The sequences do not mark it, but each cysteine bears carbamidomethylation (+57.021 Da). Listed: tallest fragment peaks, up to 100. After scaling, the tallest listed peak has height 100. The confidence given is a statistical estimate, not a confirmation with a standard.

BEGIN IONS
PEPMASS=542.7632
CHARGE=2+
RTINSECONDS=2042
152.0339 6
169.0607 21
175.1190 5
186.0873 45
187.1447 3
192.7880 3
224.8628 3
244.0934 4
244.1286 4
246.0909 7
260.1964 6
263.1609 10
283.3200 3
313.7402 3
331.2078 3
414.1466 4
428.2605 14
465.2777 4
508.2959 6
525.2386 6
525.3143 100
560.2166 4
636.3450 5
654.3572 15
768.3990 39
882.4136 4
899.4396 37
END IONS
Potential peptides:
#1 GQMNEPPGVR	confident
Chemical formula: C44H73N15O15S | Calculated monoisotopic mass: 1083.5131 Da | Precursor mass error: -1.2 ppm | Matched intensity: 87% | Backbone bonds with an ion: 7 of 9 | From protein: ATP synthase subunit beta (atpD, O67828) | Neutral mass: 1083.512 Da | Stretches of unproven order: G1-Q2, G8-V9
Ions assigned:
- 525.31: y5
- 186.09: b2
- 768.40: y7
- 899.44: y8
- 169.06: b2-NH3
- 654.36: y6
- 428.26: y4
- 263.16: y5++
- 246.09: int(MN)
- 636.35: y6-H2O
- 175.12: y1
- 414.15: b4-NH3
- 882.41: y8-NH3
- 560.22: b5
- 244.09: int(NE)
- 331.21: y3

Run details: Organism: Aquifex aeolicus. Sample details: strain: VF5; material: cells; medium: SME mineral medium with thiosulfate under H2/CO2; time: late exponential phase; extract: total protein extract (5% SDS), S-Trap digestion. Digest: trypsin. The instrument was Q Exactive, and the fragmentation method was HCD.